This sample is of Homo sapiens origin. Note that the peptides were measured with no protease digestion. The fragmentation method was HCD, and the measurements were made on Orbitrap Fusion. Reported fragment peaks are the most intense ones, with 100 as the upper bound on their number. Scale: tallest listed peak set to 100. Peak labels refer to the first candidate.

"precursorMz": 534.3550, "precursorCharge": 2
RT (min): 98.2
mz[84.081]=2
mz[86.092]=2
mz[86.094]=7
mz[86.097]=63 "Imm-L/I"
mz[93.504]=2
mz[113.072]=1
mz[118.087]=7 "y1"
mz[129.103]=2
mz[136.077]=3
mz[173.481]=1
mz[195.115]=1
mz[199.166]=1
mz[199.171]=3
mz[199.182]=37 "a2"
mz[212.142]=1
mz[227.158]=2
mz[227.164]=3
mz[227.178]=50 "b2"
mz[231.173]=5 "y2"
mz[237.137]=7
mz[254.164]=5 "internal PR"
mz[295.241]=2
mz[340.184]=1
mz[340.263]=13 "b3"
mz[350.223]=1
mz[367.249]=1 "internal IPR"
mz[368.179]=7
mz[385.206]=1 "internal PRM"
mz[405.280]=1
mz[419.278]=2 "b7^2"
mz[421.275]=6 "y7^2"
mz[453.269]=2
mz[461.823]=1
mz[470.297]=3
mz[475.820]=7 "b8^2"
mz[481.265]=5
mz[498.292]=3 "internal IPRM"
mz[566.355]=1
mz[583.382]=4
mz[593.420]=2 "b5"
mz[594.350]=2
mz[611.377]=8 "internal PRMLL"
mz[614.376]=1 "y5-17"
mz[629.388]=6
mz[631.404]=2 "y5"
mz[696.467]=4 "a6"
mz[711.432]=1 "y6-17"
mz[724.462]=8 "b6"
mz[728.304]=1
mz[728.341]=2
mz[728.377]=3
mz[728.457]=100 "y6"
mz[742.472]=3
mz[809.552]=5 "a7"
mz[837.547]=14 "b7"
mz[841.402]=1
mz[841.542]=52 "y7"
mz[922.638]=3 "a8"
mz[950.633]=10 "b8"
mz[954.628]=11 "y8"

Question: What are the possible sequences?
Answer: ILIPRMLLV (high, 99%)

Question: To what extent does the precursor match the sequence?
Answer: The mass error is +1.7 ppm, as the calculated m/z is 534.3541.

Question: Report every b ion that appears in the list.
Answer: b2, b3, b5, b6, b7 and b8.

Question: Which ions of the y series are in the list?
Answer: y1, y2, y5, y6, y7 and y8.